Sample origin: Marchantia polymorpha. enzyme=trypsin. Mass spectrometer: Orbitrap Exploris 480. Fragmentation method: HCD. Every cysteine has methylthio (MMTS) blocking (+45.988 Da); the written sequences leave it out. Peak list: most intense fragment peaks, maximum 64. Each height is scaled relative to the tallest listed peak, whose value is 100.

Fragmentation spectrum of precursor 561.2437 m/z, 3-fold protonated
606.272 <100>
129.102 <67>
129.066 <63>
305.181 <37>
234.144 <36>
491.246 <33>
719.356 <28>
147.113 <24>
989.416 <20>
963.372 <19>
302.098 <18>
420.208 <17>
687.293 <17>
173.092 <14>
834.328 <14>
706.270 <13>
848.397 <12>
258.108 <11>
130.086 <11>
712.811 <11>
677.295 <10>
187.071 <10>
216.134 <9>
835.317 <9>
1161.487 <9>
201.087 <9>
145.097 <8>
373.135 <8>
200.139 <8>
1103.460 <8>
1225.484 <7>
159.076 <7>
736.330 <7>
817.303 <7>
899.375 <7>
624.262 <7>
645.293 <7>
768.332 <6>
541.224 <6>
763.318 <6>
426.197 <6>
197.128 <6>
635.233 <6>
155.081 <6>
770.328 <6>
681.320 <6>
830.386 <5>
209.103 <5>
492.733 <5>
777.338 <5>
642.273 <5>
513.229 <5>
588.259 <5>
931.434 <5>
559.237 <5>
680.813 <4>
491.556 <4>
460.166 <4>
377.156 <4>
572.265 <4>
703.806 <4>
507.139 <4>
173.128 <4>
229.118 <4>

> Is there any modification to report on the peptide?
Yes. Mods: oxidation on M8.

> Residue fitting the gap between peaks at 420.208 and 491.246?
The step is 71.038; alanine (A) has residue mass 71.037 and matches it.

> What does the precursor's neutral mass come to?
Subtract 1.00728 from the m/z and multiply the result by 3: 1680.709 Da.

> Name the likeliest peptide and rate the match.
GAEAKDDM(+15.99)EIDADASK
Posterior probability: 0.99
Lower-ranked matches: none

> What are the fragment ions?
  147.113 y1
  234.144 y2
  305.181 y3
  420.208 y4
  491.246 y5
  606.272 y6
  719.356 y7
  848.397 y8
  1225.484 y11
  677.295 y12^2
  712.811 y13^2
  777.338 y14^2
  129.066 b2
  258.108 b3
  572.265 b6
  687.293 b7
  834.328 b8
  963.372 b9
  129.102 y1-H2O
  130.086 y1-NH3
  216.134 y2-H2O
  588.259 y6-H2O
  830.386 y8-H2O
  931.434 y9-CH4SO
  1161.487 y11-CH4SO
  645.293 y12-CH4SO^2
  680.813 y13-CH4SO^2
  703.806 y13-H2O^2
  768.332 y14-H2O^2
  770.328 b8-CH4SO
  817.303 b8-NH3
  899.375 b9-CH4SO
  159.076 internal-AS
  173.092 internal-AE-CO
  187.071 internal-DA
  200.139 internal-AK
  201.087 internal-AE
  229.118 internal-ID
  302.098 internal-DAD
  373.135 internal-DADA
  507.139 internal-DDM(+15.99)E
  681.320 y13-CH4SO^2 13C

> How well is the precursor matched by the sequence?
The calculated m/z comes out at 561.2456, for an error of -3.3 ppm.

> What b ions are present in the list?
b2, b3, b6, b7, b8 and b9.